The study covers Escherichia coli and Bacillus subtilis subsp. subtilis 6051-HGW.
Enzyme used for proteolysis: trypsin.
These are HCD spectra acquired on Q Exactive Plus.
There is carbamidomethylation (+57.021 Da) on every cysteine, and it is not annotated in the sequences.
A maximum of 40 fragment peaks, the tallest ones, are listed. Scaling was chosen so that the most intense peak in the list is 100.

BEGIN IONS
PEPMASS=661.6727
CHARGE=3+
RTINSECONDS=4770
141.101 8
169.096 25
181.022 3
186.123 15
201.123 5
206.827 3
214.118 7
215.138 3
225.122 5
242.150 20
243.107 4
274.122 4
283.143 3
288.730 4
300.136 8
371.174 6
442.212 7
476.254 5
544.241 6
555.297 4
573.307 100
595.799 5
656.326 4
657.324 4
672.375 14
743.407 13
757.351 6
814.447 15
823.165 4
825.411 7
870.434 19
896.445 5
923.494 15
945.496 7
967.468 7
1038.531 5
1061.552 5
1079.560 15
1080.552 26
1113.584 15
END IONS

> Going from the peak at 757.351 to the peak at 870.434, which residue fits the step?
Observed 113.083, residue mass 113.084, matched to leucine or isoleucine (L/I).

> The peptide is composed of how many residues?
Residues: 19.

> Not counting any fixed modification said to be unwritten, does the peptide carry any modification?
No, none.

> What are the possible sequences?
* NVTQGEQIPAMAAVPPTMK (99%)

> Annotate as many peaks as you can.
573.307 [y5] | 169.096 [int(PA)] | 242.150 [int(QI)] | 870.434 [b8] | 186.123 [a2] | 1113.584 [y11] | 814.447 [y8] | 672.375 [y6] | 743.407 [y7] | 300.136 [int(PAM)] | 141.101 [int(PA-CO)] | 945.496 [y9] | 967.468 [b9] | 214.118 [b2] | 442.212 [int(PAMAA)] | 371.174 [int(PAMA)] | 757.351 [b7] | 1038.531 [b10] | 201.123 [int(VT)] | 476.254 [y4] | 555.297 [y5-H2O] | 274.122 [int(AMA)]

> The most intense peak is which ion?
Ion: y5. m/z: 573.307. Corresponds to the last 5 residues (PPTMK), charge 1+.